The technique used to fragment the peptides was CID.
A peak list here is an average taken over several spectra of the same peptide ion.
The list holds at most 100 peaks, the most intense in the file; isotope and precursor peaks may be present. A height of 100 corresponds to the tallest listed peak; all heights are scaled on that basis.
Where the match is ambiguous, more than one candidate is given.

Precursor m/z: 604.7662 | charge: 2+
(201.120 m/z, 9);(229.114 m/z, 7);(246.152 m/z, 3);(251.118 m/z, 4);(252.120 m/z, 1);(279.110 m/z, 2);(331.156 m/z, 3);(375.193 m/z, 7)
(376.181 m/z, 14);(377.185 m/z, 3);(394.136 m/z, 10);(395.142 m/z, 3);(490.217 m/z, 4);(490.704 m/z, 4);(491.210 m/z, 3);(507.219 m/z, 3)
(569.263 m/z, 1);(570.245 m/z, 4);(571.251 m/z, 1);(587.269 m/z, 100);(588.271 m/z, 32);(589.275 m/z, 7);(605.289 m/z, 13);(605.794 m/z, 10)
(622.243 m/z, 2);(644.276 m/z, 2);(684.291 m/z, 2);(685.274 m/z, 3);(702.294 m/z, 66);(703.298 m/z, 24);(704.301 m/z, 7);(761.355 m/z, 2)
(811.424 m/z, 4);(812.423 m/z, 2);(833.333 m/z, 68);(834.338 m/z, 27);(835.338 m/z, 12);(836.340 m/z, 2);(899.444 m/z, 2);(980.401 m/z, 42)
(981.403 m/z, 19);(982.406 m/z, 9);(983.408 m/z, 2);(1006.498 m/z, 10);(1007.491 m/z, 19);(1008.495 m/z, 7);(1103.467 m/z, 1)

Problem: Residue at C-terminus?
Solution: It is arginine (R).

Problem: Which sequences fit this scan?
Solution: DLFMDPDEAR (confident, 99%)

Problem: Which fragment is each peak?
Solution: 201.120 = a2, 229.114 = b2, 246.152 = y2, 251.118 = internal-FM-CO, 252.120 = internal-FM-CO 13C, 279.110 = internal-FM, 375.193 = y3, 376.181 = b3, 377.185 = b3 13C, 394.136 = internal-FMD, 395.142 = internal-FMD 13C, 490.217 = y4, 490.704 = y8²⁺, 491.210 = y8²⁺ 13C, 507.219 = b4, 569.263 = y5-H2O, 570.245 = y5-NH3, 571.251 = y5-NH3 13C, 587.269 = y5, 588.271 = y5 13C, 589.275 = y5 13C2, 622.243 = b5, 684.291 = y6-H2O, 685.274 = y6-NH3, 702.294 = y6, 703.298 = y6 13C, 704.301 = y6 13C2, 833.333 = y7, 834.338 = y7 13C, 835.338 = y7 13C2, 836.340 = y7 13C3, 980.401 = y8, 981.403 = y8 13C, 982.406 = y8 13C2, 983.408 = y8 13C3